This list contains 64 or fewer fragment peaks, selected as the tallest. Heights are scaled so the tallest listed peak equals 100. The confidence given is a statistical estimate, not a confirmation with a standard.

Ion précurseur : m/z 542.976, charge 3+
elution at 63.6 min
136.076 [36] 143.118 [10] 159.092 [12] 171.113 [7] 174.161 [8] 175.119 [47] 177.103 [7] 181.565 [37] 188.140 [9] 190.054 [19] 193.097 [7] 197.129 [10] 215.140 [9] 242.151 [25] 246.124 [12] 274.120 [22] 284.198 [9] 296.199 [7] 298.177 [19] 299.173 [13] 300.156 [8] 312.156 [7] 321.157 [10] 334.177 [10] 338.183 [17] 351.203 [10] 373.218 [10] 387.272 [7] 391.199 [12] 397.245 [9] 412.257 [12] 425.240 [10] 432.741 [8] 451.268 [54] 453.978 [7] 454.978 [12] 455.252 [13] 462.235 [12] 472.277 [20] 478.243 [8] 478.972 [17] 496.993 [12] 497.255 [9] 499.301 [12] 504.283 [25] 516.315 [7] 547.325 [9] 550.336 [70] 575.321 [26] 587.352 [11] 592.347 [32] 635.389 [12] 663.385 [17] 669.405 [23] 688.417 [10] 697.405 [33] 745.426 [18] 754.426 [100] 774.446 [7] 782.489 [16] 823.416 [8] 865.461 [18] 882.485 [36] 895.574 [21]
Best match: LGYK(ac)AK(ac)QGFVIYR - 0.90
Formula: C78H119N19O19
Explained intensity: 54%
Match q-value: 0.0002
Peak labels:
mz,ion
754.426,y6+
550.336,y4+
451.268,y3+
175.119,y1+
136.076,imm(Y)
882.485,y7+
697.405,y5+
575.321,b5+
504.283,b4+
242.151,K(ac)A internal
865.461,y7-NH3+
745.426,b6+
338.183,y2+
299.173,K(ac)Q internal
391.199,GYK(ac) internal
412.257,K(ac)AK(ac) internal
462.235,GYK(ac)A internal
143.118,a2+
321.157,y2-NH3+
373.218,b6++
334.177,b3+
547.325,a5+
171.113,b2+

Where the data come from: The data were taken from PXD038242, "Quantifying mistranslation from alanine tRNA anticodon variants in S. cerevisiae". The origin of the sample is Saccharomyces cerevisiae. Proteins were digested with trypsin. Spectra from Orbitrap Eclipse, fragmentation method HCD.